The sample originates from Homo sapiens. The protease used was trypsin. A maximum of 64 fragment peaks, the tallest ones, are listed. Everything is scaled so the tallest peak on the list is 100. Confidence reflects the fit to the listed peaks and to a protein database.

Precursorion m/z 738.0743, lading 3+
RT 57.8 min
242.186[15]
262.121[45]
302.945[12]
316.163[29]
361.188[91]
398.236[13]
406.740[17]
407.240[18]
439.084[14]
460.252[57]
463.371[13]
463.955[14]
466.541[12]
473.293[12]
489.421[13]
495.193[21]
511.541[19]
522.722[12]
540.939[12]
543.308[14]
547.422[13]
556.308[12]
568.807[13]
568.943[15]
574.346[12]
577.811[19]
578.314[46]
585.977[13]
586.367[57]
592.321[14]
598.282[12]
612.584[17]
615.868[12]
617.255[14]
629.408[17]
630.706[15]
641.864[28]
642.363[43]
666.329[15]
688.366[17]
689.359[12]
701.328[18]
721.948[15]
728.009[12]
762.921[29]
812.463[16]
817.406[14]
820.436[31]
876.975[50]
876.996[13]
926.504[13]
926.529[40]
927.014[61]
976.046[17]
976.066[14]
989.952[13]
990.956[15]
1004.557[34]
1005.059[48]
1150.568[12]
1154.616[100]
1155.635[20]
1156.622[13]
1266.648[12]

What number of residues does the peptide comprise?
It contains 20 residues.

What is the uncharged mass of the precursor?
By the relation M = (m/z − 1.00728) × 3, M is 2211.201 Da.

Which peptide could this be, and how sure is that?
[+57.0215]-FGVVLDEIKPSSAPELQAVR
Assignment confidence: 85%
Alternative assignments: another sequence or form (confidence 15%)

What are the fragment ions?
  1154.616 y11
  361.188 b3
  460.252 b4
  586.367 y5
  876.975 y16^2
  1005.059 y19^2 iso1
  262.121 b2
  642.363 y12^2 iso1
  1004.557 y19^2
  820.436 y15^2
  762.921 y14^2
  641.864 y12^2
  1155.635 b10
  577.811 y11^2
  407.240 y7^2 iso1
  406.740 y7^2
  688.366 b6
  976.046 y18^2
  812.463 y7
  242.186 int IK
  817.406 b7
  926.504 y17^2
  568.807 y11-H2O^2

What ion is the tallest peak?
The peak at m/z 1154.616 is assigned to y11, which represents the last 11 residues (PSSAPELQAVR), charge 1+.

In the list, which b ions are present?
b2, b3, b4, b6, b7 and b10.